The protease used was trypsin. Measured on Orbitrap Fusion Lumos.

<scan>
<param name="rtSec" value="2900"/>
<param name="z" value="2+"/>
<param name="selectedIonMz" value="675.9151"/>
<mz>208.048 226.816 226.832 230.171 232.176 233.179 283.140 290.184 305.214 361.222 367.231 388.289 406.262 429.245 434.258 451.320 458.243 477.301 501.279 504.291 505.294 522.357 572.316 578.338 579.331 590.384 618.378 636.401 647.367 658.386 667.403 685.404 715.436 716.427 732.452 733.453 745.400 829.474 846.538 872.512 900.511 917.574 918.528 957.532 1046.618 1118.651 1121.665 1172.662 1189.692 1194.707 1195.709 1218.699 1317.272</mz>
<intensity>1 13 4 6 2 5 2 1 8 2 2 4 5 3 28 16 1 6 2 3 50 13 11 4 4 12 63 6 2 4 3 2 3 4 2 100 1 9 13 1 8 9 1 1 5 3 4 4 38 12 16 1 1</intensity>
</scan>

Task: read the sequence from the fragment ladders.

With a charge of 2+, the precursor at m/z 675.9151 amounts to 1349.816 Da as a neutral molecule.

y series from the C-terminal end, starting value H2O + H+ (19.018):
y1 451.320: +432.302 = K(+304.21)
y2 522.357: +71.037 = A
y3 636.401: +114.044 = N
y4 733.453: +97.052 = P
y5 846.538: +113.085 = L/I
y6 917.574: +71.036 = A
Interval from the last y ion to the full peptide (MH+): 433.25 = E with the terminal +304.21

b series, N-terminal residue first, counted from a proton (1.007):
b1 434.258: +433.251 = E with the terminal +304.21
b2 505.294: +71.036 = A
b3 618.378: +113.084 = L/I
b4 715.436: +97.058 = P
b5 829.474: +114.038 = N
b6 900.511: +71.037 = A
(MH+ - H2O) less the final b ion: 432.30 = K(+304.21)

The sequence assigned to this spectrum is (+304.21)-EALPNAK(+304.21), and its computed mass is 1349.816 Da. These steps cannot tell L from I.

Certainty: 99%
Assignments:
733.453  y4
618.378  b3
505.294  b2
434.258  b1
451.320  y1
522.357  y2
846.538  y5
590.384  a3
917.574  y6
829.474  b5
900.511  b6
305.214  whole tag
636.401  y3
477.301  a2
406.262  a1
716.427  y4-NH3
715.436  b4
667.403  parent-NH3 2+
283.140  PNA internal
367.231  y4 2+
872.512  a6